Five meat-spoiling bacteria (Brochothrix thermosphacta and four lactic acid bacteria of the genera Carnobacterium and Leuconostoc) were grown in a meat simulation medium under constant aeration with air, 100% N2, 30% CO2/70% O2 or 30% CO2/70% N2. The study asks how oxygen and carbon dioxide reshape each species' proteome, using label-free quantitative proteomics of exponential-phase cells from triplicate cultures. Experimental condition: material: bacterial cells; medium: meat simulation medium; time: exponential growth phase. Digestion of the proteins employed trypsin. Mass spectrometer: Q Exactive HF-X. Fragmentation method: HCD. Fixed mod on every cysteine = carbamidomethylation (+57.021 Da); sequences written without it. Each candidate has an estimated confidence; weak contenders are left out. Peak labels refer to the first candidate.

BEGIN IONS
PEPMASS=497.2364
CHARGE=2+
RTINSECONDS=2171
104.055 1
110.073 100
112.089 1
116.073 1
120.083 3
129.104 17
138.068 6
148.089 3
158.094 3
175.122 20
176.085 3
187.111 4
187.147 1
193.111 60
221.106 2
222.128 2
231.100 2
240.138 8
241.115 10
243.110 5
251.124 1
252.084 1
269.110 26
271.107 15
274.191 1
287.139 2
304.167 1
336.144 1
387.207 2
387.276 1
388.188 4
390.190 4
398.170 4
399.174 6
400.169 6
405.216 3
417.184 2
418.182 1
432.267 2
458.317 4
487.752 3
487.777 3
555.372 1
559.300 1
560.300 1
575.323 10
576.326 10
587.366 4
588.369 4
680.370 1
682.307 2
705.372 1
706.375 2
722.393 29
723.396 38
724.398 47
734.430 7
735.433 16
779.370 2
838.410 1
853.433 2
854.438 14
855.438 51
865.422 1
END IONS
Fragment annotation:
m/z 175.122: y1
m/z 271.107: b2
m/z 399.174: b3
m/z 158.094: y1-NH3
m/z 104.055: Imm-M
Top candidate: (+42.01)-MPQEYQR (favoured, 75%)
Neutral mass: 992.458 Da